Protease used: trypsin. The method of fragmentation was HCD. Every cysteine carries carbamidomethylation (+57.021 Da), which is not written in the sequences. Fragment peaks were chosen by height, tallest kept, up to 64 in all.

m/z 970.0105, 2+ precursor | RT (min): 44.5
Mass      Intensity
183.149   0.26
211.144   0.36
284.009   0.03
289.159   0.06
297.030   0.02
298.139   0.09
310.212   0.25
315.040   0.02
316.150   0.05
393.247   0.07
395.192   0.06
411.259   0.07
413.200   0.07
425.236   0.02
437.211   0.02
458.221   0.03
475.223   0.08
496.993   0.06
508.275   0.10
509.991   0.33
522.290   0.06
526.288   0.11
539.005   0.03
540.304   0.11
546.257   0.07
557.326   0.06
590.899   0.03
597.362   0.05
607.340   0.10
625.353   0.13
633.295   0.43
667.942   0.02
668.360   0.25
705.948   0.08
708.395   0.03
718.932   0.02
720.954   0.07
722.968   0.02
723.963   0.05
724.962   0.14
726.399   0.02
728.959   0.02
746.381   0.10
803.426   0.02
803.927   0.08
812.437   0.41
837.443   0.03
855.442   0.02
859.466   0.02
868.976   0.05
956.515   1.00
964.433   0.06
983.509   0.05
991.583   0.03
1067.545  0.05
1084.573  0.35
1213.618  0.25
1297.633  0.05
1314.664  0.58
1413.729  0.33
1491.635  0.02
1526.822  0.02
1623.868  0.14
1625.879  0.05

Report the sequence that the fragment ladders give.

Precursor m/z 970.0105 at 2+ works out to 1938.006 Da neutral mass.

y ions, from the C-terminus, starting at water plus a proton (19.018):
y2 289.159: +270.141 = a gap (could be N + R, in either order)
y 475.223: +186.064 = a gap (could be W, or A + D, or E + G, in either order)
y 546.257: +71.034 = A
y 633.295: +87.038 = S
y 746.381: +113.086 = L/I
y 859.466: +113.085 = L/I
y 956.515: +97.049 = P
y 1084.573: +128.058 = Q
y 1213.618: +129.045 = E
y 1314.664: +101.046 = T
y 1413.729: +99.065 = V
y 1526.822: +113.093 = L/I
y 1623.868: +97.046 = P
What is left from the last y ion to MH+: 315.15 = an unread stretch

Reading the b ions from the N-terminus, with a proton (1.007) as the start:
b 316.150: +315.143 = an unread stretch
b 413.200: +97.050 = P
b 526.288: +113.088 = L/I
b 625.353: +99.065 = V
b 726.399: +101.046 = T
b 855.442: +129.043 = E
b 983.509: +128.067 = Q

These singly charged ions give only part of the sequence: <gap 315.143>PLVTEQPLLSA<gap 186.064><gap 270.141>. Each L may be isoleucine.

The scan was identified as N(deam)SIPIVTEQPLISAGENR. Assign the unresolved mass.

315.143 Da is N(deam)SI, whose residues add up to 315.143.
186.064 Da is GE, whose residues add up to 186.064.
270.141 Da is NR, whose residues add up to 270.144.
Whole peptide: calculated 1938.006 Da, measured 1938.006.

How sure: almost certain
Assigned peaks:
- 183.149: internal IP-28
- 211.144: internal IP
- 289.159: y2
- 298.139: b3-18
- 310.212: internal PIV
- 316.150: b3
- 395.192: b4-18
- 411.259: internal SIPI
- 413.200: b4
- 458.221: internal VTEQ
- 475.223: y4
- 508.275: b5-18
- 526.288: b5
- 540.304: internal PIVTE
- 546.257: y5
- 597.362: a6
- 607.340: b6-18
- 625.353: b6
- 633.295: y6
- 668.360: internal PIVTEQ
- 708.395: b7-18
- 726.399: b7
- 746.381: y7
- 803.426: y15-18^2+
- 803.927: y15-17^2+
- 812.437: y15^2+
- 837.443: b8-18
- 855.442: b8
- 859.466: y8
- 868.976: y16^2+
- 956.515: y9
- 983.509: b9
- 1067.545: y10-17
- 1084.573: y10
- 1213.618: y11
- 1297.633: y12-17
- 1314.664: y12
- 1413.729: y13
- 1526.822: y14
- 1623.868: y15